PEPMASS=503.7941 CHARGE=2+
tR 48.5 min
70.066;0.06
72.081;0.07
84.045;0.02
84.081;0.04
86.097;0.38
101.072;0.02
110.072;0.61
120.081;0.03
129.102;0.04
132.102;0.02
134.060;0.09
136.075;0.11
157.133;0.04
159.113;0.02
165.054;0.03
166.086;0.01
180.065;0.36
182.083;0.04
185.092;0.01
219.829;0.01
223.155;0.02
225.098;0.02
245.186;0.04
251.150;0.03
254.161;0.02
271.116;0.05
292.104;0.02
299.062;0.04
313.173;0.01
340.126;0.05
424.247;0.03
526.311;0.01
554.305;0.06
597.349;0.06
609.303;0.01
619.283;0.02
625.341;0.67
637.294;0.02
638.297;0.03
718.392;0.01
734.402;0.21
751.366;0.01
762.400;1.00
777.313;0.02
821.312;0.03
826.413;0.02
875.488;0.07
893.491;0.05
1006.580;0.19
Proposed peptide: PRVGGSAHLL
Certainty: likely
Alternatives: RPSNVAHIL (unlikely)
The fragments do not clearly separate these candidates.
Measured neutral mass: 1005.574 Da
Peak identities (top candidate):
m/z 70.066: immonium P
m/z 72.081: immonium V
m/z 86.097: immonium L/I
m/z 110.072: immonium H
m/z 132.102: y1
m/z 223.155: HL-CO internal
m/z 245.186: y2
m/z 251.150: HL internal
m/z 254.161: b2
m/z 313.173: b7++
m/z 526.311: a6
m/z 554.305: b6
m/z 597.349: a7
m/z 625.341: b7
m/z 734.402: a8
m/z 762.400: b8
m/z 875.488: b9
m/z 1006.580: precursor

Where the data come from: The material is from Homo sapiens. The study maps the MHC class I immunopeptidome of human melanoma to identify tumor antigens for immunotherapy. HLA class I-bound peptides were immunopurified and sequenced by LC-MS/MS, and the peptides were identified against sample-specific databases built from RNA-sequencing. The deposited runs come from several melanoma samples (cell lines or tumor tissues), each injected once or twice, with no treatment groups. Recorded for this sample: extract: MHC class I immunoprecipitated peptides. The analysis was done without digesting the sample with a protease. Measured on orbitrap.